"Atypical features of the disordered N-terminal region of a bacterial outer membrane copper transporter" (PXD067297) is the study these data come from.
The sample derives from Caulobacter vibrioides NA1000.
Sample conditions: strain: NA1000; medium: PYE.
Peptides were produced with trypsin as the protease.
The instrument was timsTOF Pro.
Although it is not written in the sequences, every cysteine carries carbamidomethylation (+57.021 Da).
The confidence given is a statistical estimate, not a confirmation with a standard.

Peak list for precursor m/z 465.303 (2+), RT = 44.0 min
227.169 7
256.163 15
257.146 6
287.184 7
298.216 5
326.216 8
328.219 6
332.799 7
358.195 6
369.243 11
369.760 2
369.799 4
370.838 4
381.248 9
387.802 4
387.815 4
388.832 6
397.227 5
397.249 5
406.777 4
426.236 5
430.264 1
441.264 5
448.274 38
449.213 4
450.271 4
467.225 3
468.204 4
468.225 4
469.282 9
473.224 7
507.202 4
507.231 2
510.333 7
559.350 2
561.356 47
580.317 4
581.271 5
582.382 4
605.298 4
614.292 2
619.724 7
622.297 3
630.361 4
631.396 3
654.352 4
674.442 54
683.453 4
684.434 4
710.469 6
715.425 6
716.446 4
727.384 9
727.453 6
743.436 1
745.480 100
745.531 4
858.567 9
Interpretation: ALALLTSLK, probability 0.99
Modifications: none; Backbone bonds with an ion: 5 of 8; Organism: Caulobacter vibrioides; Measured neutral mass: 928.591 Da
Labelled peaks: 448.274 y4 | 561.356 y5 | 674.442 y6 | 745.480 y7 | 858.567 y8 | 256.163 b3 | 369.243 b4 | 430.264 y4-H2O | 727.453 y7-H2O | 328.219 internal-LLT